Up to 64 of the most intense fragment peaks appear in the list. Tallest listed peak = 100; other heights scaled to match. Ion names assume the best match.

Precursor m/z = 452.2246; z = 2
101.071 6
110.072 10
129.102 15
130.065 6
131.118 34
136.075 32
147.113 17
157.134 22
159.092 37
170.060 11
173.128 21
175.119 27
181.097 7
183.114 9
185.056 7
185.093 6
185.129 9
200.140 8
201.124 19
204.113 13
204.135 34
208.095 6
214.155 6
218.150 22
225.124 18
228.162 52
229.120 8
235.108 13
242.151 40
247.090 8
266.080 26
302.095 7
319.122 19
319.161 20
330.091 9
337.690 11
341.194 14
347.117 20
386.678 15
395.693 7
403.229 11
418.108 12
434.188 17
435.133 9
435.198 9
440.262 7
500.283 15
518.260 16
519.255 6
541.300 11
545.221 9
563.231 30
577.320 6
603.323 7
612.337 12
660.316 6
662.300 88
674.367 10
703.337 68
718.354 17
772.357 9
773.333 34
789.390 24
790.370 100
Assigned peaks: 101.071 (Q immonium) | 129.102 (y1-H2O) | 147.113 (y1) | 204.135 (y2) | 214.155 (a2) | 225.124 (b2-NH3) | 242.151 (b2) | 319.161 (y3) | 386.678 (y7-H2O 2+) | 434.188 (y4) | 545.221 (y5-H2O) | 563.231 (y5) | 662.300 (y6) | 773.333 (y7-NH3)
Ranked matches:
- LQVEDDGK: 99%
Precursor mass error: +0.1 ppm
Share of listed intensity explained: 29%
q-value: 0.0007
From protein: Polymeric immunoglobulin receptor (PIGR, A0A9L0T780)
Protein positions: 311-318
Measured neutral mass: 902.435 Da
Specificity: one end was not made by the enzyme
Stretches of unproven order: L1-Q2

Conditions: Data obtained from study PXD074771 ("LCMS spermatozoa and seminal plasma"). Organism(s): Equus caballus. Paired proteomic comparison of seminal plasma and spermatozoa fractions obtained from the same ejaculates of adult stallions. The aim is to compare abundance-based functional specialization between the two semen compartments. Digestion enzyme: trypsin. Mass spectrometer Q Exactive HF, fragmentation HCD.